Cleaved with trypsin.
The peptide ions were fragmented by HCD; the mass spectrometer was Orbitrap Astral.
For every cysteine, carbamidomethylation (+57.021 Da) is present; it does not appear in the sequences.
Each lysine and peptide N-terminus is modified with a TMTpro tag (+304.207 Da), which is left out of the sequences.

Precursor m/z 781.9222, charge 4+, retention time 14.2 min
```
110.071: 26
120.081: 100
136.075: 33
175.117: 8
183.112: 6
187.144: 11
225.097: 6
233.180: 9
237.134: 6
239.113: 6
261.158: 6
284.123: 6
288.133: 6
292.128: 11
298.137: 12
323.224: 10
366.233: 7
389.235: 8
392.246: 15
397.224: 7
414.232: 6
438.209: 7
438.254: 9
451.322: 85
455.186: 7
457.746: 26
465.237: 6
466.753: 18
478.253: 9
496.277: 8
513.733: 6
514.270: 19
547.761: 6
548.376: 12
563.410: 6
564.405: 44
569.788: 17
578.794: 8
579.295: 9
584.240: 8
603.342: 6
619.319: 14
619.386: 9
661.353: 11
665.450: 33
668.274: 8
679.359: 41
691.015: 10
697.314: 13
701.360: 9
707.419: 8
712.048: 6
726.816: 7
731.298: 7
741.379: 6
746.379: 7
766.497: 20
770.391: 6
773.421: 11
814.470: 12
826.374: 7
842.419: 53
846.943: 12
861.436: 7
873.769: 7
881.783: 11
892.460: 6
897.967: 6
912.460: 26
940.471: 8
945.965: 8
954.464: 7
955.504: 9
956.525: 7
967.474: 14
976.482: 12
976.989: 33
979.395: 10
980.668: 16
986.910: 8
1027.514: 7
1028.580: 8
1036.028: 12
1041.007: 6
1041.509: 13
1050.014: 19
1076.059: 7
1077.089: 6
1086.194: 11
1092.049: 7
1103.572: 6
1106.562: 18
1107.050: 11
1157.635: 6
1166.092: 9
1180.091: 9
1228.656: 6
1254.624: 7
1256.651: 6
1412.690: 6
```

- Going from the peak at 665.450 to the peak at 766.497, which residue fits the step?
  The peaks are 101.047 apart, matching threonine (T) with residue mass 101.048.

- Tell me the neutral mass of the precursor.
  Neutral mass = 4 × (m/z − 1.00728) = 3123.660 Da.

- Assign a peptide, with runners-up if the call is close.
  SEGTYLNSVIESHTEFIFTTIK
Posterior probability: 99%

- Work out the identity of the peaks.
  120.081 imm F
451.322 y1
842.419 b5
564.405 y2
679.359 b4
665.450 y3
136.075 imm Y
110.071 imm H
766.497 y4
1050.014 b16++
1106.562 b17++
392.246 b1
967.474 b15-H2O++
1041.509 b16-NH3++
976.482 b15++
661.353 b4-H2O
1180.091 b18++
955.504 b6
455.186 ESHT internal
861.436 b13++
1041.007 b16-H2O++
239.113 HT internal
261.158 FI internal
414.232 LNSV internal
225.097 SH internal

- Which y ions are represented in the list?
  y1, y2, y3 and y4.

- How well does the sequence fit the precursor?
  Since the calculated m/z is 781.9229, the error works out to -0.9 ppm.

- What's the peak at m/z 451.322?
  It is y1 at m/z 451.322: the last residue (K), charge 1+.

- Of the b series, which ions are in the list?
  b1, b4, b5, b6, b13, b15, b16, b17 and b18.